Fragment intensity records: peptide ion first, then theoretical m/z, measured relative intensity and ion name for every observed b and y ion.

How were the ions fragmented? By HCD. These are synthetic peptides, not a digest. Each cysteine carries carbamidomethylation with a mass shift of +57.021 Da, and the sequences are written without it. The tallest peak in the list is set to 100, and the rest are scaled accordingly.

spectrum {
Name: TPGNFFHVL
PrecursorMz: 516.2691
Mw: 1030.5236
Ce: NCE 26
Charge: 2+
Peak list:
132.102/6 [y1+]  199.108/13 [b2+]  231.170/13 [y2+]  256.129/2 [b3+]  368.229/7 [y3+]  370.172/4 [b4+]  401.188/52 [b7++]  450.722/27 [b8++]
465.745/100 [y8++]  515.298/6 [y4+]  517.241/2 [b5+]  662.366/7 [y5+]  664.309/6 [b6+]  776.409/5 [y6+]  801.368/20 [b7+]  833.430/29 [y7+]
900.436/1 [b8+]  930.483/9 [y8+]
}

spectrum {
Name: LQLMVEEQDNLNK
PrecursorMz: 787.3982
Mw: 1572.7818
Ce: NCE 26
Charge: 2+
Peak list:
147.113/5 [y1+]  242.150/100 [b2+]  261.156/12 [y2+]  355.234/48 [b3+]  374.240/3 [y3+]  486.274/6 [b4+]  488.283/6 [y4+]  603.310/4 [y5+]
714.385/5 [b6+]  731.368/17 [y6+]  860.411/18 [y7+]  989.453/58 [y8+]  1088.522/41 [y9+]  1219.562/43 [y10+]  1332.646/57 [y11+]
}

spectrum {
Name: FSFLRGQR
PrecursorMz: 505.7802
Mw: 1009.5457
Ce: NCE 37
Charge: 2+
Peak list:
175.119/100 [y1+]  235.108/62 [b2+]  258.654/6 [y4++]  303.178/8 [y2+]  315.196/13 [y5++]  360.199/73 [y3+]  382.176/13 [b3+]  388.730/22 [y6++]
432.246/34 [y7++]  495.260/3 [b4+]  516.300/4 [y4+]  629.384/4 [y5+]  651.361/15 [b5+]  708.383/14 [b6+]  776.453/5 [y6+]  836.441/30 [b7+]
863.485/6 [y7+]
}

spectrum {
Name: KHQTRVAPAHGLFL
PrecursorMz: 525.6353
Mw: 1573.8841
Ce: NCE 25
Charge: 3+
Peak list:
132.102/10 [y1+]  266.161/5 [b2+]  279.170/53 [y2+]  392.254/3 [y3+]  411.241/5 [b7++]  495.286/3 [b9++]  563.815/22 [b10++]  586.335/3 [y5+]
592.326/38 [b11++]  648.868/90 [b12++]  655.372/23 [y12++]  722.402/22 [b13++]  723.902/100 [y13++]  754.425/5 [y7+]
}

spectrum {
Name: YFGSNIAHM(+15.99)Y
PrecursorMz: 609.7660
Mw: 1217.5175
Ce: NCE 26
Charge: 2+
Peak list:
182.081/1 [y1+]  311.139/30 [b2+]  329.117/5 [y2+]  368.160/7 [b3+]  382.673/1 [y6++]  426.189/1 [y7++]  454.700/1 [y8++]  455.193/2 [b4+]
466.175/14 [y3+]  519.229/5 [b9++]  528.234/11 [y9++]  537.213/20 [y4+]  569.235/2 [b5+]  650.297/6 [y5+]  682.320/2 [b6+]  753.357/1 [b7+]
764.340/9 [y6+]  851.372/10 [y7+]  908.393/100 [y8+]  1037.451/1 [b9+]  1055.462/17 [y9+]
}

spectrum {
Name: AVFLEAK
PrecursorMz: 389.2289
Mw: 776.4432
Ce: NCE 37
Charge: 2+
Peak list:
147.113/53 [y1+]  171.113/29 [b2+]  218.150/100 [y2+]  347.193/33 [y3+]  460.277/35 [y4+]  607.345/34 [y5+]  706.413/1 [y6+]
}

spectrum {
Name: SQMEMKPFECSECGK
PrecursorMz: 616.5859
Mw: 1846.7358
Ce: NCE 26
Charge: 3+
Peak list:
147.113/1 [y1+]  204.134/2 [y2+]  216.098/42 [b2+]  347.138/3 [b3+]  364.165/3 [y3+]  370.639/1 [y6++]  476.181/1 [b4+]  493.208/1 [y4+]
557.221/7 [y9++]  580.240/4 [y5+]  621.268/11 [y10++]  686.788/17 [y11++]  740.270/6 [y6+]  742.796/7 [b12++]  751.310/20 [y12++]  816.830/100 [y13++]
869.313/3 [y7+]  1016.381/1 [y8+]  1113.434/26 [y9+]  1241.529/1 [y10+]
}

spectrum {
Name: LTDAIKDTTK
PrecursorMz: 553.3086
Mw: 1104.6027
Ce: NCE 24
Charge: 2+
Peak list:
147.113/19 [y1+]  215.139/39 [b2+]  248.160/6 [y2+]  330.166/17 [b3+]  349.208/37 [y3+]  388.729/7 [y7++]  401.203/32 [b4+]  446.243/72 [y8++]
464.235/16 [y4+]  496.767/100 [y9++]  514.287/17 [b5+]  592.330/40 [y5+]  642.382/3 [b6+]  705.414/31 [y6+]  757.409/32 [b7+]  776.451/28 [y7+]
858.457/6 [b8+]  891.478/86 [y8+]  959.504/13 [b9+]  992.526/19 [y9+]
}

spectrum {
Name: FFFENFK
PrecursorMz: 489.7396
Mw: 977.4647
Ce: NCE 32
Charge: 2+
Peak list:
147.113/8 [y1+]  294.181/19 [y2+]  295.144/16 [b2+]  342.671/1 [y5++]  408.224/28 [y3+]  416.205/1 [y6++]  442.213/1 [b3+]  537.267/19 [y4+]
684.335/100 [y5+]  831.404/34 [y6+]
}

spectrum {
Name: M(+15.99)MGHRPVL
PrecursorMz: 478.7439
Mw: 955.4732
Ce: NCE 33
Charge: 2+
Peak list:
132.102/18 [y1+]  279.083/13 [b2+]  311.195/8 [y5++]  328.223/14 [y3+]  339.706/11 [y6++]  405.226/15 [y7++]  413.197/7 [b7++]  484.324/19 [y4+]
621.383/30 [y5+]  629.265/10 [b5+]  678.405/100 [y6+]  809.445/29 [y7+]
}

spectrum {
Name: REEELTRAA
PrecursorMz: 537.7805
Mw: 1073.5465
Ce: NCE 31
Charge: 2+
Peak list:
161.092/24 [y2+]  286.151/11 [b2+]  317.193/6 [y3+]  379.688/9 [b6++]  415.194/21 [b3+]  418.241/6 [y4+]  457.738/100 [b7++]  493.257/24 [b8++]
531.325/41 [y5+]  544.236/53 [b4+]  657.320/55 [b5+]  660.367/36 [y6+]  758.368/28 [b6+]  789.410/34 [y7+]  918.453/47 [y8+]
}